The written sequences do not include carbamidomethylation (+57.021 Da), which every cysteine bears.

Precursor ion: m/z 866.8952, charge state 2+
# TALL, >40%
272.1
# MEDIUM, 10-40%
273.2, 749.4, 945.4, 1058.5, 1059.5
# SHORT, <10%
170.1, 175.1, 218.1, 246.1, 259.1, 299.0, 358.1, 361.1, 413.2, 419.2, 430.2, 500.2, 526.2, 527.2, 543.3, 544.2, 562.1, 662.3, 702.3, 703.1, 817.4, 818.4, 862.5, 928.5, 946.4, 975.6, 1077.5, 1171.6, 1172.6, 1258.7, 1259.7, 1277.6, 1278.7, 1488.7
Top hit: NMDNSLLQDSDLDPR, 0.99
Molecular formula: C69H113N21O29S
Calculated mass: 1731.7734 Da
Precursor mass error: +1.4 ppm
Matched intensity: 65%
Measured neutral mass: 1731.776 Da
Assigned peaks: 272.1 [y2], 1058.5 [y9], 945.4 [y8], 1059.5 [y9 iso1], 817.4 [y7], 946.4 [y8 iso1], 246.1 [b2], 218.1 [a2], 175.1 [y1], 702.3 [y6], 1171.6 [y10], 361.1 [b3], 562.1 [b5], 1172.6 [y10 iso1], 544.2 [b5-H2O], 500.2 [y4], 818.4 [y7 iso1], 928.5 [y8-NH3], 1258.7 [y11]

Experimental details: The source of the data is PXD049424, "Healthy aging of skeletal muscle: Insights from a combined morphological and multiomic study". Taxon: Homo sapiens. Cryosections lysed in SDS buffer with sonication, reduced (TCEP), alkylated (IAA), S-Trap trypsin digestion; nano-LC C18 120 min gradient, DIA acquisition on Orbitrap with iRT standards; MaxQuant library-based LFQ. Proteolysis was carried out with trypsin. Fragment spectra were generated by HCD and measured on Orbitrap Fusion Lumos. Low-resolution MS/MS; allow 0.5 m/z on fragment masses.